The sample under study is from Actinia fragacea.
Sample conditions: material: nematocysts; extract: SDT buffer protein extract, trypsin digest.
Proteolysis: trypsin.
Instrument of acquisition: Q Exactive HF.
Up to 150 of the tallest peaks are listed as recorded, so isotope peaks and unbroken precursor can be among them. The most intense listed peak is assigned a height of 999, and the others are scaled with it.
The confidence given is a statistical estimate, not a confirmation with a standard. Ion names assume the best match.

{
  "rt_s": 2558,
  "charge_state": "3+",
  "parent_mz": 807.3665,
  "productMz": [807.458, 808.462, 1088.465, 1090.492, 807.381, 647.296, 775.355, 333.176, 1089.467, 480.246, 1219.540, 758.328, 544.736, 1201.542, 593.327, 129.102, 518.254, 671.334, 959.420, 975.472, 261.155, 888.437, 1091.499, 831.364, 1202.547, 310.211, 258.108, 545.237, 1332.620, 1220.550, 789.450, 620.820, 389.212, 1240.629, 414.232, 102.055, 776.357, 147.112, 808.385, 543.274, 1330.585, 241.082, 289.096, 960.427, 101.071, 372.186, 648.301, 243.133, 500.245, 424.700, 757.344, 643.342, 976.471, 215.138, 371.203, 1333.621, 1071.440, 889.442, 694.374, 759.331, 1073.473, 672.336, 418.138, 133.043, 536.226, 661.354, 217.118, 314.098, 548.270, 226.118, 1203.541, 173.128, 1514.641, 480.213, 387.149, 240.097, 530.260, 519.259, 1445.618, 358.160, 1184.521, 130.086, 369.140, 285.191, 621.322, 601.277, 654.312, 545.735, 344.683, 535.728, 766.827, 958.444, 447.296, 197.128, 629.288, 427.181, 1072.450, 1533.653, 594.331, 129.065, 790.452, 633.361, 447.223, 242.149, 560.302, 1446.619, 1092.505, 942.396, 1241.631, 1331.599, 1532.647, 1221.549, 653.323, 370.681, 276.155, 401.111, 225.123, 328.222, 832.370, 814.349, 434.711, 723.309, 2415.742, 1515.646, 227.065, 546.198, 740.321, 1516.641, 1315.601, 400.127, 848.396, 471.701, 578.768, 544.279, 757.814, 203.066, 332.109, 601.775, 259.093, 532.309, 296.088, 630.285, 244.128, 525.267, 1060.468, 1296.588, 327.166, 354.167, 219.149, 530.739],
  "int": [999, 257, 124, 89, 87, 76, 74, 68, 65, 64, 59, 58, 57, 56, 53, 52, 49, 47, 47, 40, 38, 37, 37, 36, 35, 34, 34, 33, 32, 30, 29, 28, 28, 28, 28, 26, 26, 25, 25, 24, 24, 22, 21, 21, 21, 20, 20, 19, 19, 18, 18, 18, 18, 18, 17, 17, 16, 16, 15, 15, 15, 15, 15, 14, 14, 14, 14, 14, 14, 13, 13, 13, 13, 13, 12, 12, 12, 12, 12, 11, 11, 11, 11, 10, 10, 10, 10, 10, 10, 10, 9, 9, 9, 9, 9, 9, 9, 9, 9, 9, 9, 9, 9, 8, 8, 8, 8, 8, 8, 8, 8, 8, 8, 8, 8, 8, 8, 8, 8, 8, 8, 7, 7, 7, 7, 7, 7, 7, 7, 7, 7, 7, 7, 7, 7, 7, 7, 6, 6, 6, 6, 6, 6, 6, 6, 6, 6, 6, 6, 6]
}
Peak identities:
Q immonium	101.071
E immonium	102.055
y1-H2O	129.102
y1-NH3	130.086
C(cam) immonium	133.043
y1	147.112
int. DS	203.066
int. EL-CO	215.138
int. EL-H2O	225.123
int. EQ-H2O	240.097
int. EE-H2O	241.082
int. LQ	242.149
int. EL	243.133
y2-NH3	244.128
int. EQ	258.108
int. EE	259.093
y2	261.155
b3	285.191
int. QC(cam)	289.096
int. EDS-H2O	314.098
b6-H2O^2	327.166
int. EDS	332.109
int. VEE	358.160
int. EEQ-H2O	369.140
y3-H2O	371.203
y3-NH3	372.186
int. EEQ	387.149
y3	389.212
int. EQC(cam)-H2O	400.127
b4	414.232
int. EQC(cam)	418.138
b8-NH3^2	471.701
b8^2	480.213
y4-H2O	500.245
y4	518.254
y4 13C	519.259
b5-H2O	525.267
b9-H2O^2	535.728
b9-NH3^2	536.226
b5	543.274
b5 13C	544.279
b9^2	544.736
b9^2 13C	545.237
b9^2 13C2	545.735
int. EQC(cam)Q	546.198
b10^2	601.277
b10^2 13C	601.775
y5-H2O	629.288
a6	643.342
y5	647.296
y5 13C	648.301
b6-H2O	653.323
b6-NH3	654.312
b6	671.334
b6 13C	672.336
b12^2	723.309
y6-H2O	757.344
b13-H2O^2	757.814
y6-NH3	758.328
y6-NH3 13C	759.331
b13^2	766.827
y6	775.355
y6 13C	776.357
b7	831.364
b7 13C	832.370
y7	888.437
y7 13C	889.442
b8-NH3	942.396
y8-NH3	958.444
b8	959.420
b8 13C	960.427
y8	975.472
y8 13C	976.471
a9	1060.468
b9-NH3	1071.440
b9-NH3 13C	1072.450
y9-NH3	1073.473
b9	1088.465
b9 13C	1089.467
y9	1090.492
y9 13C	1091.499
y9 13C2	1092.505
b10-NH3	1184.521
b10	1201.542
b10 13C	1202.547
b10 13C2	1203.541
y10	1219.540
y10 13C	1220.550
y10 13C2	1221.549
y11-NH3	1315.601
b11	1330.585
b11 13C	1331.599
y11	1332.620
y11 13C	1333.621
b12	1445.618
b12 13C	1446.619
b13-H2O	1514.641
b13-H2O 13C	1515.646
b13-H2O 13C2	1516.641
b13	1532.647
b13 13C	1533.653
Best hit: KGVEEQC(cam)QELEDSLQEEQNK (almost certain)
Calculated monoisotopic mass: 2419.0809 Da; Mass error: -1.3 ppm; Explained intensity: 52%; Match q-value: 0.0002; Protein: Myosin heavy chain, striated muscle-like isoform X1 (LOC116299520, A0A6P8IE54); Position in protein: 987-1006; Measured neutral mass: 2419.078 Da